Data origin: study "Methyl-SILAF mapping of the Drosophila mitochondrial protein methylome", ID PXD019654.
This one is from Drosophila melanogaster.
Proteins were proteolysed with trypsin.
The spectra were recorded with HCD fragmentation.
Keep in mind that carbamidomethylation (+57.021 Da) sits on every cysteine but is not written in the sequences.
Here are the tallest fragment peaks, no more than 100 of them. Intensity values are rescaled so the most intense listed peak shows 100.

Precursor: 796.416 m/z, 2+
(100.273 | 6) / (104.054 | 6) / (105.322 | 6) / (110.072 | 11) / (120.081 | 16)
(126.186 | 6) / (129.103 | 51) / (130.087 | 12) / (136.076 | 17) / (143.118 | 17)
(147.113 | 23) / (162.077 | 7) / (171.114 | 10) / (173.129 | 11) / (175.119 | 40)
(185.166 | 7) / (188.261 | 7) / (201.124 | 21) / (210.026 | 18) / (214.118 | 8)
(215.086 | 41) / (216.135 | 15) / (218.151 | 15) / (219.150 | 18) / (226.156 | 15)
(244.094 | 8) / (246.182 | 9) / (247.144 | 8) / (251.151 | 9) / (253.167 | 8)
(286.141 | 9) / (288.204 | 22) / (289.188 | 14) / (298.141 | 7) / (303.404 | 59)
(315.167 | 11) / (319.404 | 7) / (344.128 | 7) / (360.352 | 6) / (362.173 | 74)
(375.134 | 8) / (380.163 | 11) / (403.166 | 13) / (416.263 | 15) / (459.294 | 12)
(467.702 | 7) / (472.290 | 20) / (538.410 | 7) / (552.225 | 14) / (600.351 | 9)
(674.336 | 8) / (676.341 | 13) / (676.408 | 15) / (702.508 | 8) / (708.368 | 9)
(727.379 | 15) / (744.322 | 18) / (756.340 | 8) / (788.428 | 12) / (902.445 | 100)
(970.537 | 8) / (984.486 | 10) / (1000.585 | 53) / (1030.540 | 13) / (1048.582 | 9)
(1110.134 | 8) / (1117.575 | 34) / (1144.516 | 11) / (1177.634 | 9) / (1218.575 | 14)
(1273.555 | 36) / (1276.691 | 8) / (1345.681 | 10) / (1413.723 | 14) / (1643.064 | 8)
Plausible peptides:
  VFDISKPACDGLAAK (high)
Modified residues: only the fixed ones; Molecular formula: C70H114N18O22S; Explained intensity: 35%; Bonds covered: 9 of 14; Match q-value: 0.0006; Neutral mass: 1590.817 Da; Peptide ends: one end was not made by the enzyme; Residues the ladder does not order: V1-F2, P7-D10, G11-L12
Fragment ions: 120.081 (imm(F)), 129.103 (y(1)-H2O), 130.087 (y(1)-NH3), 147.113 (y(1)), 201.124 (y(2)-NH3), 218.151 (y(2)), 219.150 (a(2)), 247.144 (b(2)), 286.141 (int(DGL)), 289.188 (y(3)), 362.173 (b(3)), 459.294 (y(5)), 902.445 (y(9)), 1030.540 (y(10)), 1117.575 (y(11)), 1345.681 (y(13))